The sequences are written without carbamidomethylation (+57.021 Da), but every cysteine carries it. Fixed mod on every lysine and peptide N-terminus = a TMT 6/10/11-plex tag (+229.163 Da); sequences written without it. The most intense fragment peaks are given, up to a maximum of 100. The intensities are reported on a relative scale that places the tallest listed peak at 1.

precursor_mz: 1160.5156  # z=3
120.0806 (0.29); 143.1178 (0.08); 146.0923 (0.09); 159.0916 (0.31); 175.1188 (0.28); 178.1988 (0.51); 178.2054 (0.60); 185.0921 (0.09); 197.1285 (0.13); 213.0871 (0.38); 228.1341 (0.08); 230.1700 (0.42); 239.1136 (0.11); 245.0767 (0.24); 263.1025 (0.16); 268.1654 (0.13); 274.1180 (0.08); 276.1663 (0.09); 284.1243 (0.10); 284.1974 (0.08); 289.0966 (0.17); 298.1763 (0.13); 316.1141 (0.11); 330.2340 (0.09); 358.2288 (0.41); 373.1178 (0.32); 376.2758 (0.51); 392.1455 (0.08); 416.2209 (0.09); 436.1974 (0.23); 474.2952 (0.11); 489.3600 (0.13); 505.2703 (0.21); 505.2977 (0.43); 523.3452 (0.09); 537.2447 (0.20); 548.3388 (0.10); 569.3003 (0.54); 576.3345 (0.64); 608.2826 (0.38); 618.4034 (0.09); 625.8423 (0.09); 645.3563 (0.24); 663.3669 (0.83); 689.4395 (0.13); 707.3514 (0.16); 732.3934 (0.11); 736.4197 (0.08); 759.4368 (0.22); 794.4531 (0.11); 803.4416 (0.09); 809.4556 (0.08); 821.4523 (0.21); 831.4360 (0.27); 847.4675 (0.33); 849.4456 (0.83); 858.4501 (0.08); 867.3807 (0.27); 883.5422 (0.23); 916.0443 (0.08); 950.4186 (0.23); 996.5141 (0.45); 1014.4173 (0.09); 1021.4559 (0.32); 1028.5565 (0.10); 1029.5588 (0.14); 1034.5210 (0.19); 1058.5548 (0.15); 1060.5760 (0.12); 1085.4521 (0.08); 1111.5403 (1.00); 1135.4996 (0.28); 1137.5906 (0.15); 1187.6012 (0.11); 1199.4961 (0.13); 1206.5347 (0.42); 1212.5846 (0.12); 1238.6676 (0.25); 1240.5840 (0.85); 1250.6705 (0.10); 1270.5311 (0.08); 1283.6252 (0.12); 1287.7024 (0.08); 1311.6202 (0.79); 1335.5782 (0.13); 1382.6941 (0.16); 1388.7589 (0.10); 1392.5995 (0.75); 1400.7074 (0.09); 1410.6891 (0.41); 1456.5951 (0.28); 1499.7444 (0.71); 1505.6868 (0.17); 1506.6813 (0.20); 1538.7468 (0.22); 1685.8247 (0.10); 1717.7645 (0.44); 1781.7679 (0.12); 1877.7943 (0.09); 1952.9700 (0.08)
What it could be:
- QFASWFDEAVQCPDIGEANAM[Oxidation]CVATCTR (99%)
Modified residues: oxidation on M21 | Theoretical neutral mass: 3478.5253 Da | Intensity explained: 68% | Backbone bonds with an ion: 24 of 27 | Neutral mass: 3478.525 Da | Order not shown by the fragments: P13-I15, G16-E17
Matched peaks: b7 at 1111.54; b8 at 1240.58; b5 at 849.45; b4 at 663.37; b9 at 1311.62; y13-CH4SO at 1392.60; b3 at 576.33; b6 at 996.51; y16-CH4SO at 1717.76; b2 at 505.30; intact tag at 230.17; y11-CH4SO at 1206.53; b1 at 358.23; b10 at 1410.69; internal PD at 213.09; y5 at 608.28; y9-CH4SO at 1021.46; internal CPD at 373.12; W immonium at 159.09; F immonium at 120.08; y10-CH4SO at 1135.50; y13 at 1456.60; y1 at 175.12; y7 at 867.38; b5-H2O at 831.44; b4-H2O at 645.36; internal DE at 245.08; y8-CH4SO at 950.42; y3 at 436.20; b11 at 1538.75; a5 at 821.45; y4 at 537.24; y14-CH4SO M+1 at 1506.68; y14-CH4SO at 1505.69; internal QC at 289.10; a10 at 1382.69; internal FD at 263.10; y6 at 707.35; y12-CH4SO at 1335.58; y10 at 1199.50; y16 at 1781.77; a9 at 1283.63; a8 at 1212.58; internal DEA at 316.11; a3 at 548.34; y17-CH4SO at 1877.79; internal PD-CO at 185.09; y2 at 276.17; a1 at 330.23; y8 at 1014.42; y9 at 1085.45; internal VQ at 228.13; internal FDE at 392.15; y11 at 1270.53; internal SW at 274.12
Further peaks fit a co-eluting peptide: IMPHTEAQIVNVETGELTNLNVPGELYIR, charge 3, m/z 1160.62; its peaks: b2 at 474.30; b5 at 809.46; y7 at 847.47; y9 at 1060.58; b8 at 1137.59; b9 at 1250.67; y11 at 1287.70; y12 at 1388.76

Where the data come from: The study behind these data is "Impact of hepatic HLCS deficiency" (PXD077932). Taxonomy: Mus musculus. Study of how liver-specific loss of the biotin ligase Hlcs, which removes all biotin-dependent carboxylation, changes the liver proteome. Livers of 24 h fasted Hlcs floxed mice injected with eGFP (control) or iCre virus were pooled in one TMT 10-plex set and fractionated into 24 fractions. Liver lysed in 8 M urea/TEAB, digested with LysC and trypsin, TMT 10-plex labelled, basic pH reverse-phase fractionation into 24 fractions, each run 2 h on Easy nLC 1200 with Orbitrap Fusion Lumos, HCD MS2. The sample: run type: fraction series; material: liver; genotype: Hlcs floxed; time: 24 h fasted; tmt mix: eGFP-injected control and iCre-injected Hlcs liver knockout; fraction: 3. Protein digestion was performed with trypsin. Which instrument and fragmentation? Orbitrap Fusion Lumos and HCD.